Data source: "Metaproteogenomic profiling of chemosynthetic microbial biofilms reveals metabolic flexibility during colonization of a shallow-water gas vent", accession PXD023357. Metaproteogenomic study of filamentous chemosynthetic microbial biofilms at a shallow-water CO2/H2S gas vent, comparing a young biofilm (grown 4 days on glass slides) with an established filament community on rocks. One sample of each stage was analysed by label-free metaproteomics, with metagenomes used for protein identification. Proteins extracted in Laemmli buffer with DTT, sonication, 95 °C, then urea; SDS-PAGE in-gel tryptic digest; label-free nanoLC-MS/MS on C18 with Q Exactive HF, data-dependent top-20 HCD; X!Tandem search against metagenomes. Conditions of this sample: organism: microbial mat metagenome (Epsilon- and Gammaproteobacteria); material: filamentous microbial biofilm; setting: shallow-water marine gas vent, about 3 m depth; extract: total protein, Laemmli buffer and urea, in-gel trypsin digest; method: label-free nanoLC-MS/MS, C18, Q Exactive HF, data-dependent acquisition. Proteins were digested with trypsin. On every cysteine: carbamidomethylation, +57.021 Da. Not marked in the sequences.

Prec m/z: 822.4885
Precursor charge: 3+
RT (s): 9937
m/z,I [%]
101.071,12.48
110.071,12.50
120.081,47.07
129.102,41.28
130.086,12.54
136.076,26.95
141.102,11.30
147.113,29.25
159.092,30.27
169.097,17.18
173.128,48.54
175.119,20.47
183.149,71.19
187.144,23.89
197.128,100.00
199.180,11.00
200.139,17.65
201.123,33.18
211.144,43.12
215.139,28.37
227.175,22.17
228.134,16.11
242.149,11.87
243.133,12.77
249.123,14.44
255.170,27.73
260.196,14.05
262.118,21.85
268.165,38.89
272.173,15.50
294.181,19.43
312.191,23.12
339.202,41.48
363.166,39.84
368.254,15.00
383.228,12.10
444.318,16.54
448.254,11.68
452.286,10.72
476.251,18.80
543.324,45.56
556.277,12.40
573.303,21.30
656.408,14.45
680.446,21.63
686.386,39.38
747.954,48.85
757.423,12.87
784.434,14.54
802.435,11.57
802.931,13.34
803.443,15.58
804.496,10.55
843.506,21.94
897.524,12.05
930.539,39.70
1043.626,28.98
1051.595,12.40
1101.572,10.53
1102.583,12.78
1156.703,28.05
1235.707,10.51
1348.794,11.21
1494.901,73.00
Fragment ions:
101.071: Q immonium
110.071: H immonium
120.081: F immonium
129.102: y1-H2O
130.086: y1-NH3
136.076: Y immonium
141.102: int(AP-CO)
147.113: y1
169.097: int(AP)
173.128: int(LS-CO)
183.149: int(PI-CO)
187.144: y3^2
197.128: b2-H2O
199.180: int(LL-CO)
200.139: int(NI-CO)
201.123: int(LS)
211.144: int(PI)
215.139: b2
227.175: int(LL)
228.134: int(NI)
242.149: int(LQ)
249.123: int(TF)
260.196: y2
262.118: int(FN)
268.165: b3-H2O
294.181: int(PIT-H2O)
312.191: int(PIT)
339.202: int(PLQ)
363.166: int(TFN)
383.228: b4
444.318: y4
452.286: int(IPLQ)
476.251: int(ITFN)
573.303: int(PITFN)
680.446: y6
686.386: int(PITFNI)
747.954: y13^2
804.496: y14^2
843.506: y7
930.539: y8
1043.626: y9
1156.703: y10
1494.901: y13
Best candidate: ITAPITFNIPLQLLSYHVALIK
Match probability: 99%
Runners-up: none
Modifications: none
Explained intensity: 78%
Cleavages seen: 13 of 21
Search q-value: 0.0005
Neutral mass: 2464.444 Da